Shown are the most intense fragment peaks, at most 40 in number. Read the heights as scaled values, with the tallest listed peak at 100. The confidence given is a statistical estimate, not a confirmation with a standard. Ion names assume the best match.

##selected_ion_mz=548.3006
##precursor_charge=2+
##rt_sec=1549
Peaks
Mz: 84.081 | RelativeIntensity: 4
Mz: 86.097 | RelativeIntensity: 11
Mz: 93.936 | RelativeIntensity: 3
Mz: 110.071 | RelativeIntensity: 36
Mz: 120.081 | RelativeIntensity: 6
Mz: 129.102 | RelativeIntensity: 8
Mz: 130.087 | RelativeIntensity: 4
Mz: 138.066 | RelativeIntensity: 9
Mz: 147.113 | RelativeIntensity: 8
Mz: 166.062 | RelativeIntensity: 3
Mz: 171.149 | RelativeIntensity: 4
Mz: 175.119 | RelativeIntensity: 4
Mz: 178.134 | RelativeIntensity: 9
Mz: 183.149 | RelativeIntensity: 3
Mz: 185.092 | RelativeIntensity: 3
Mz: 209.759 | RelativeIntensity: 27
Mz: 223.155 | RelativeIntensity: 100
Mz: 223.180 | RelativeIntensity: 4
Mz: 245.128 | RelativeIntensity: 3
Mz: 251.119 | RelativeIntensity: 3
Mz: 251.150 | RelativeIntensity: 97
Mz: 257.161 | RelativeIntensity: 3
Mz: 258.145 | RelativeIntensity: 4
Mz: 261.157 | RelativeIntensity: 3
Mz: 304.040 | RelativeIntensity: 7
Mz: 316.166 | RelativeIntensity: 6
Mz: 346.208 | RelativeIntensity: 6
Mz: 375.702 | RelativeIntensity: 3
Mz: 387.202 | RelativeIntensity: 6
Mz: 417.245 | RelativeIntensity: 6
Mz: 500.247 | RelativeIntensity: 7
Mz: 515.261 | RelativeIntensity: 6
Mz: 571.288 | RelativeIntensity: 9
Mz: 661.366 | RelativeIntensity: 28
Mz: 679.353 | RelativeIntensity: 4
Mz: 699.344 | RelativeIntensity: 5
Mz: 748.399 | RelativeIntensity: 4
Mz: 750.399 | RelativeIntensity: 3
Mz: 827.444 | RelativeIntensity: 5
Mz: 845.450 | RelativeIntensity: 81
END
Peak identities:
ion	m/z
y1	147.113
y3	346.208
y4	417.245
y6	661.366
y7	748.399
y8	845.450
b2	251.150
b6	679.353
b7	750.399
b7²⁺	375.702
y1-H2O	129.102
y1-NH3	130.087
y2-H2O	257.161
y2-NH3	258.145
y8-H2O	827.444
a2	223.155
int(PS)	185.092
int(PF)	245.128
int(PFA)	316.166
int(PFAA)	387.202
int(PSPFA)	500.247
int(PFAAQ)	515.261
int(PSPFAA)	571.288
imm. K-NH3	84.081
imm. L/I	86.097
imm. H	110.071
imm. F	120.081
Best match: HLPSPFAAQK (prob. 0.99)
Formula: C51H78N14O13; Calculated monoisotopic mass: 1094.5873 Da; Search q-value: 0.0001; Protein match: Translation elongation factor 2 family protein, putative (TGME49_205470, S8F5K7); Organism: Toxoplasma gondii; Neutral mass: 1094.587 Da; Residues whose order the peaks leave open: H1-L2, P5-F6, A8-Q9

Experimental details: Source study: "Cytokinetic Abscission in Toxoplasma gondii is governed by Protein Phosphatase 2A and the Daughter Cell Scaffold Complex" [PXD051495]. Sample species: Toxoplasma gondii. The protease used was trypsin. The data come from Q Exactive HF.